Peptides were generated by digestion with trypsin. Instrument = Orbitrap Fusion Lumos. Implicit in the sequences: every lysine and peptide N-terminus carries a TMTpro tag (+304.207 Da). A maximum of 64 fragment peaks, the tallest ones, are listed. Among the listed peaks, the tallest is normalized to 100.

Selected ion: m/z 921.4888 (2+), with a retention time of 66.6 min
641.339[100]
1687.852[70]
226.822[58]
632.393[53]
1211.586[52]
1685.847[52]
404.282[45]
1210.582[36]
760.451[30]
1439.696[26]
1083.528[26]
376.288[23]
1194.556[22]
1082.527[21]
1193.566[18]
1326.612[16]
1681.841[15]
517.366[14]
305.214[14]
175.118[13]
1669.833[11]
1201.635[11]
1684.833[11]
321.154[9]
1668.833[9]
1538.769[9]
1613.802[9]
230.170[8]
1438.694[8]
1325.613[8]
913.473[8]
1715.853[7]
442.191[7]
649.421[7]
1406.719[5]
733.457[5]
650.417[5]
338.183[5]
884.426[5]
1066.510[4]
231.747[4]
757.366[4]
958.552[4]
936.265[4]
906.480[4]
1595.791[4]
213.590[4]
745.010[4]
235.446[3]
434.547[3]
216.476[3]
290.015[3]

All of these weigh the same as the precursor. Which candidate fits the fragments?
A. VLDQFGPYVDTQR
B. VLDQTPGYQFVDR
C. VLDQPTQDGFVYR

The answer is C.

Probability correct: 0.99
Assignments: 175.118 [y1], 305.214 [intact tag], 321.154 [y2-17], 338.183 [y2], 376.288 [a1], 404.282 [b1], 442.191 [int. DQPT], 517.366 [b2], 632.393 [b3], 641.339 [y5], 760.451 [b4], 884.426 [y7], 958.552 [b6], 1082.527 [y9], 1083.528 [y9 13C], 1193.566 [y10-17], 1201.635 [b8], 1210.582 [y10], 1211.586 [y10 13C], 1325.613 [y11], 1438.694 [y12]